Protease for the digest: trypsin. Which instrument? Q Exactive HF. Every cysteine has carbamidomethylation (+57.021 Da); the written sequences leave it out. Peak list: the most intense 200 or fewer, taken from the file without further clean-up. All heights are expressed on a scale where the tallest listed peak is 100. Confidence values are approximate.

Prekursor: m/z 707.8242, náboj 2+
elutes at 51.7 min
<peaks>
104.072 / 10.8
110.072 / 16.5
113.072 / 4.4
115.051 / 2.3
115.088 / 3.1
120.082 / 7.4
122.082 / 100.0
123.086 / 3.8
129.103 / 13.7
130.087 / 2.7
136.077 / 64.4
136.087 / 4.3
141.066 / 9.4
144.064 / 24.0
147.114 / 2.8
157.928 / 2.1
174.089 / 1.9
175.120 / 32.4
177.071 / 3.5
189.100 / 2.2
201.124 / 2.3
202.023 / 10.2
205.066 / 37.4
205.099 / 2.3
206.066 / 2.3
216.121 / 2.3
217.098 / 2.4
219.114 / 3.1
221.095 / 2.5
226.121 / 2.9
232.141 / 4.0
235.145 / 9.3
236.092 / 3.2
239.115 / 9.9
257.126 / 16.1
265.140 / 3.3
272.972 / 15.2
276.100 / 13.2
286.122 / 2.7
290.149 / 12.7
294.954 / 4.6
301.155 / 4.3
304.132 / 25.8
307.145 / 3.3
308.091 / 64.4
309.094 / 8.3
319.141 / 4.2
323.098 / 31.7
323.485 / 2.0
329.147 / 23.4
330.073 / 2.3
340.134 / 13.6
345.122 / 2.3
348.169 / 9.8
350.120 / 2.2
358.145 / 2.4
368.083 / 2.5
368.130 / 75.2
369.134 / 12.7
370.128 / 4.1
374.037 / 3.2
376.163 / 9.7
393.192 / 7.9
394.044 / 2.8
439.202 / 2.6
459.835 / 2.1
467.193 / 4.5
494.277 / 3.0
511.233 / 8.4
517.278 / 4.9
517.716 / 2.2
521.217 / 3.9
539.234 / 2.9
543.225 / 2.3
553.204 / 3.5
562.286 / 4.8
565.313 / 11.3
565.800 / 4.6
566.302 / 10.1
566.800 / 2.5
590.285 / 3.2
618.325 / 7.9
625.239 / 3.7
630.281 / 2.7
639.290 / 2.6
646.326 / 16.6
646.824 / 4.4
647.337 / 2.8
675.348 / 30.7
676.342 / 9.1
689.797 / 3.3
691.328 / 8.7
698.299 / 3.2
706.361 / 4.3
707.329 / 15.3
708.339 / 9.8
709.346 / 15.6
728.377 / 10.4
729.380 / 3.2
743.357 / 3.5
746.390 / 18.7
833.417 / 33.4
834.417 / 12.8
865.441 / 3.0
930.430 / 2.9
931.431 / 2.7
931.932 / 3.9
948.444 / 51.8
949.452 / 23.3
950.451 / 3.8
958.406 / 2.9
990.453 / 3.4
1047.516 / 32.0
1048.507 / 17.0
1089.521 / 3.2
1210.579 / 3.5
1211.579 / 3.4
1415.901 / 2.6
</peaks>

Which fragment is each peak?
y1 at 175.120, y2 at 290.149, y4 at 517.278, y5 at 618.325, y6 at 675.348, y7 at 746.390, y8 at 833.417, y9 at 948.444, y10 at 1047.516, y11 at 1210.579, b2 at 205.066, b3 at 368.130, y7-H2O at 728.377, y9-H2O at 930.430, b2-CH4SO at 141.066, b3-CH4SO at 304.132, b3-H2O at 350.120, a2 at 177.071, a3 at 340.134, GY internal at 221.095, imm. Y at 136.077, b3 iso1 at 369.134, y7-H2O iso1 at 729.380, y8 iso1 at 834.417, y9-H2O iso1 at 931.431, y9 iso1 at 949.452, y9 iso2 at 950.451, y11 iso1 at 1211.579

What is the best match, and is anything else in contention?
M[Oxidation]GYVDSAGTNIDR (99%)